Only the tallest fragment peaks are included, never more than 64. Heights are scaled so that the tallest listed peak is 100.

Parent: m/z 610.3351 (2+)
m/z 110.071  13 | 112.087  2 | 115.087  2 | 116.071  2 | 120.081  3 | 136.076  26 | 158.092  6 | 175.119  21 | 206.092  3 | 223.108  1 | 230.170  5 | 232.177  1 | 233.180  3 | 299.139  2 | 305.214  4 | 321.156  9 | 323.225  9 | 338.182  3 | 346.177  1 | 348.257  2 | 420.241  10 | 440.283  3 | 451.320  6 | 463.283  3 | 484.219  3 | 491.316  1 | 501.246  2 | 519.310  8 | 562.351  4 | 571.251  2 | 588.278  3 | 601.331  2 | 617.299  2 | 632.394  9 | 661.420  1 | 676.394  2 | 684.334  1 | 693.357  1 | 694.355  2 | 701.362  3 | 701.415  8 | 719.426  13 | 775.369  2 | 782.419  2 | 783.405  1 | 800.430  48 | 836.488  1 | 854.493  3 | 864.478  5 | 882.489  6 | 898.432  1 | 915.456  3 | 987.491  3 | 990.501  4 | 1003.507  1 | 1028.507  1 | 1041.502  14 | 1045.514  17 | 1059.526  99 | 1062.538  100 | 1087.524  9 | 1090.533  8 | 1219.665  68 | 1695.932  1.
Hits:
1) [TMTpro]-DVLSYYR: 99%
Formula: C50[13C]7H87N11[15N]2O16; Error: -1.0 ppm; Bond coverage: 6 of 6; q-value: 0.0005; Protein: Inositol 1,4,5-trisphosphate-gated calcium channel ITPR1 (Itpr1, P29994); Residues: 728-734; Neutral mass: 1218.656 Da; Order not shown by the fragments: none
Marked peaks: 112.087 immonium R-NH3, 136.076 immonium Y, 158.092 y1-NH3, 175.119 y1, 305.214 whole tag, 321.156 y2-NH3, 338.182 y2, 420.241 b1, 484.219 y3-NH3, 491.316 a2, 501.246 y3, 519.310 b2, 571.251 y4-NH3, 588.278 y4, 601.331 p-H2O++, 632.394 b3, 684.334 y5-NH3, 701.362 y5, 701.415 b4-H2O, 719.426 b4, 782.419 y6-H2O, 783.405 y6-NH3, 800.430 y6, 854.493 a5, 864.478 b5-H2O, 882.489 b5, 1219.665 p

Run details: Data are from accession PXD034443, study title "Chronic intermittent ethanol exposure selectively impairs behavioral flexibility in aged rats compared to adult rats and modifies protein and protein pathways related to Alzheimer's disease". The analysed material came from Rattus norvegicus. Experimental condition: material: hippocampus; time: aged (70 weeks old at start); tmt mix: ethanol gavage and water gavage rats; fraction: 4. Digestion was done with trypsin. Analysis was carried out on Q Exactive HF.